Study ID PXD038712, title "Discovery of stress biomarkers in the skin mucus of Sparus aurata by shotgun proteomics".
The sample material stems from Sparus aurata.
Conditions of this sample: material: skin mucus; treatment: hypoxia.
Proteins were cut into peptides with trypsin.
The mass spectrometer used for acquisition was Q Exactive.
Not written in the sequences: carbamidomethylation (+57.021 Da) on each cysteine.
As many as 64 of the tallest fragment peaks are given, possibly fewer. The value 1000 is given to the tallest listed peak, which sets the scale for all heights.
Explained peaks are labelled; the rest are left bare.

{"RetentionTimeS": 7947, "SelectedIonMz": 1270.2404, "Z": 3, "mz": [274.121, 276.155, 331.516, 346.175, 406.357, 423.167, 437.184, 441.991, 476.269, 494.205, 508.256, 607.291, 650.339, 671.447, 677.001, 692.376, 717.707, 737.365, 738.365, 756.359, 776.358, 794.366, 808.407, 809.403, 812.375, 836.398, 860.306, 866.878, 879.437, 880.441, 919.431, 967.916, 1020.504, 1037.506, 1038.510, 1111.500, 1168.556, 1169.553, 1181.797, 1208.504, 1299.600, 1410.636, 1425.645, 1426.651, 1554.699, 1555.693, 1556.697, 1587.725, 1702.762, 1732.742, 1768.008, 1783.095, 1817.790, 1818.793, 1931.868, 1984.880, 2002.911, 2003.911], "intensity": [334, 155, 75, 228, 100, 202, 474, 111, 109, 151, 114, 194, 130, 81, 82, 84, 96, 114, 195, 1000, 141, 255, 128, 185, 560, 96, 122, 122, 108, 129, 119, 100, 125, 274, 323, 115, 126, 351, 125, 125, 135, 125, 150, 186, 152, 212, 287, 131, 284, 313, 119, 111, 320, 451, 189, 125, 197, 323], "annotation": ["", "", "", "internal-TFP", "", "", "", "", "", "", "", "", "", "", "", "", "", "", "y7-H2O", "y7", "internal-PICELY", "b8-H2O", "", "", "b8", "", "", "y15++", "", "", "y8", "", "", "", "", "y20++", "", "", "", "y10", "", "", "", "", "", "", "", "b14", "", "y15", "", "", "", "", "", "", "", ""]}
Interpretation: SQTDPPSVPICELYPSGTFPIGQECEYPPSQDGR [0.60]
Observed mass: 3807.699 Da